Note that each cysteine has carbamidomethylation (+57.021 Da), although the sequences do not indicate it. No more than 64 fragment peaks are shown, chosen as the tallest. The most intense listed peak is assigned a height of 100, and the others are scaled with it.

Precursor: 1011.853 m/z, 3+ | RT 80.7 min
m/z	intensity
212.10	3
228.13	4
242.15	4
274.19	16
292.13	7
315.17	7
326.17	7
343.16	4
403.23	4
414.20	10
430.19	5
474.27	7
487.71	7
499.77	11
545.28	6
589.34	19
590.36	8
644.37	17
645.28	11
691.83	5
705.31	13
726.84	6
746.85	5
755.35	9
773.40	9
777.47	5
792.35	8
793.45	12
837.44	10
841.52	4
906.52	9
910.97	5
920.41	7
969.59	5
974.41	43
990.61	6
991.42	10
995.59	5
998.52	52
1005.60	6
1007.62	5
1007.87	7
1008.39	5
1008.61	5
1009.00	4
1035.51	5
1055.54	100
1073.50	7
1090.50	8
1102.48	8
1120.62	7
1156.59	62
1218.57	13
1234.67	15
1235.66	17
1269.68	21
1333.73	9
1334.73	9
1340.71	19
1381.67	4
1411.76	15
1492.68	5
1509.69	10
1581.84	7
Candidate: SNIDSGAFQAVQYAGIAALTGPQEGLAEVR
Assignment confidence: probable
PTMs: none | Molecular formula: C132H209N37O45 | Calculated monoisotopic mass: 3032.5203 Da | Explained intensity: 63% | Cleavages seen: 20 of 29 | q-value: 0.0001 | Taxon: Moorella thermoacetica
Ions assigned:
274.19: y2+
403.23: y3+
474.27: y4+
644.37: y6+
773.40: y7+
998.52: y9+
499.77: y9++
1055.54: y10+
1156.59: y11+
1269.68: y12+
1340.71: y13+
1411.76: y14+
1581.84: y16+
315.17: b3+
430.19: b4+
645.28: b7+
792.35: b8+
920.41: b9+
1090.50: b11+
1218.57: b12+
1509.69: b15+
974.41: b10-NH3+
1492.68: b15-NH3+
228.13: internal-NI
242.15: internal-AGI
292.13: internal-QY
343.16: internal-NID

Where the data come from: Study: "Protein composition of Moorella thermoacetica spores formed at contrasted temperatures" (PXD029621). Sample source (organism): Moorella thermoacetica ATCC 39073. Recorded for this sample: strain: ATCC 39073; material: spores; treatment: sporulation at 55 °C; medium: meat liver agar; extract: total spore protein extract. Protease used: trypsin. Run on Exactive Plus, fragmented with HCD.